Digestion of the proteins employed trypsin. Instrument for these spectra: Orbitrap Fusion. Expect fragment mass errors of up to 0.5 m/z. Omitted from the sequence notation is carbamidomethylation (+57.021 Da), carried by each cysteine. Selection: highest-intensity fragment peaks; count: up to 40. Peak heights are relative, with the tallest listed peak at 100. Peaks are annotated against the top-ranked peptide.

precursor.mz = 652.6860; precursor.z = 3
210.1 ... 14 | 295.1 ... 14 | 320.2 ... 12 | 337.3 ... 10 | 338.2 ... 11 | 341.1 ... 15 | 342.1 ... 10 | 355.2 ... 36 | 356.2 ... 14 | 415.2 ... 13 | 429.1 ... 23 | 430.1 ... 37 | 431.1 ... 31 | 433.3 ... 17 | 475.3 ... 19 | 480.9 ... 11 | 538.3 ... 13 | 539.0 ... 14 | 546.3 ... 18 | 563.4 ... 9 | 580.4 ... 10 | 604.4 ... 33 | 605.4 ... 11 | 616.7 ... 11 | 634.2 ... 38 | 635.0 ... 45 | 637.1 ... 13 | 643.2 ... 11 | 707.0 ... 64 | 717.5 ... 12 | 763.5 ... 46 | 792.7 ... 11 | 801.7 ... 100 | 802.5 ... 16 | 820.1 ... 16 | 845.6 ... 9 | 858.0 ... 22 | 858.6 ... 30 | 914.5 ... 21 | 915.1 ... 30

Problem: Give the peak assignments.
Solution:
- y(4), 475.3
- y(5) +E, 604.4
- y(6) +I, 717.5
- y(7) +Q, 845.6
- y(8)^2 +D, 480.9
- y(9)^2 +D, 538.3
- y(13)^2, 801.7
- y(14)^2 +L, 858.0
- y(15)^2 +L, 914.5
- b(3) +KLL, 355.2
- b(5) +PQ, 580.4
- b(3)-H2O, 337.3
- b(3)-NH3, 338.2
- b(5)-NH3, 563.4
- y(5)+i, 605.4

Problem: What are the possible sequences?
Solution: KLLPQWDDDQIESLKK
Est. probability: 99%
Other possibilities: -